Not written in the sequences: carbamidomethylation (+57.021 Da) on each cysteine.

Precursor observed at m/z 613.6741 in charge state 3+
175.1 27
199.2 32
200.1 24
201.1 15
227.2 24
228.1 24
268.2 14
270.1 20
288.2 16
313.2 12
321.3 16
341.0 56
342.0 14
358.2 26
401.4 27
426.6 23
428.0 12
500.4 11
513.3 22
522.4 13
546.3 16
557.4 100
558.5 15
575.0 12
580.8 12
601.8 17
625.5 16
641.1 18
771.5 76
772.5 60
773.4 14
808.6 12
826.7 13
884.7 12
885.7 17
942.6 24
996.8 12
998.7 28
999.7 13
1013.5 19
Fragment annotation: y1 = 175.1; y2 = 288.2; y3 = 401.4; y4 = 500.4; y5 = 557.4; y8 = 885.7; y9 = 942.6; y10 = 1013.5; b4 = 513.3; b5^2+ = 321.3; y2-H2O = 270.1; b2-NH3 = 268.2; y5 13C = 558.5
Leading candidate: [Carbamyl]-KLLDQGQAGDNVGVLLR
Reliability: 0.85
Could also be: something else - 0.15
PTMs: carbamylation on the N-terminus | Chemical formula: C78H135N25O26 | Calculated mass: 1838.0010 Da | Error: -0.3 ppm | Matched intensity: 35% | Bond coverage: 10 of 16 | Observed mass: 1838.000 Da | Stretches of unproven order: K1-D4, G6-Q7, D10-V12

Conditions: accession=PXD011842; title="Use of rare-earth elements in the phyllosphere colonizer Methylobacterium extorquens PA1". This sample is of Methylorubrum extorquens PA1 origin. Sample conditions: strain: PA1; material: bacterial cells. The sample was digested using trypsin. Data were collected with HCD fragmentation on Orbitrap Fusion. Low-resolution MS/MS; allow 0.5 m/z on fragment masses.